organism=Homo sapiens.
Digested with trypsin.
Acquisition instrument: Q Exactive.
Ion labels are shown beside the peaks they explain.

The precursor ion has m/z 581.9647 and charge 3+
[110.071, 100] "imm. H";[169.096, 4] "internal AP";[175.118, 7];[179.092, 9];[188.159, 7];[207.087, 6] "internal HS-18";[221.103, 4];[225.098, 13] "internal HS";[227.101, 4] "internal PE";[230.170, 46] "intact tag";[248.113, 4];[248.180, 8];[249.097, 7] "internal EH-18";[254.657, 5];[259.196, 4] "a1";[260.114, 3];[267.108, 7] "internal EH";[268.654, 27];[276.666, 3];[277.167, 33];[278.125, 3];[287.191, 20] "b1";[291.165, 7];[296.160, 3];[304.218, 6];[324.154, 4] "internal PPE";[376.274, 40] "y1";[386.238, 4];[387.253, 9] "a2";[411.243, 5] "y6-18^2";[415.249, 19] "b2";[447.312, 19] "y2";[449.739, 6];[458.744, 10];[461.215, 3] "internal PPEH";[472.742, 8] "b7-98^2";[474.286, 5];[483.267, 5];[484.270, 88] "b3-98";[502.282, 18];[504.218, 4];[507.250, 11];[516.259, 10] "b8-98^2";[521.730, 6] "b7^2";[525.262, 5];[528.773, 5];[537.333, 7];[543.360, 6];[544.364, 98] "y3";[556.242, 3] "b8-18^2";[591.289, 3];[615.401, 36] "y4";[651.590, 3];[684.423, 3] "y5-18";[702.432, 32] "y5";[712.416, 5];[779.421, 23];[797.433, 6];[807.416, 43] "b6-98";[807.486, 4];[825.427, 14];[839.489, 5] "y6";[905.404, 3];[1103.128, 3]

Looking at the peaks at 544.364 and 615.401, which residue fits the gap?
Delta = 71.037; match: alanine (A) (residue mass 71.037).

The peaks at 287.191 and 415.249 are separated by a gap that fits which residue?
The residue mass of glutamine (Q) is 128.059, which matches the gap of 128.058.

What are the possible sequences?
(tmt)-GQS(ph)PPEHSAPAK(tmt)
ID confidence: 0.99

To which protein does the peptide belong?
La-related protein 1 (LARP1, Q6PKG0), residues 141 to 152.

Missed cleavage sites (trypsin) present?
There are none.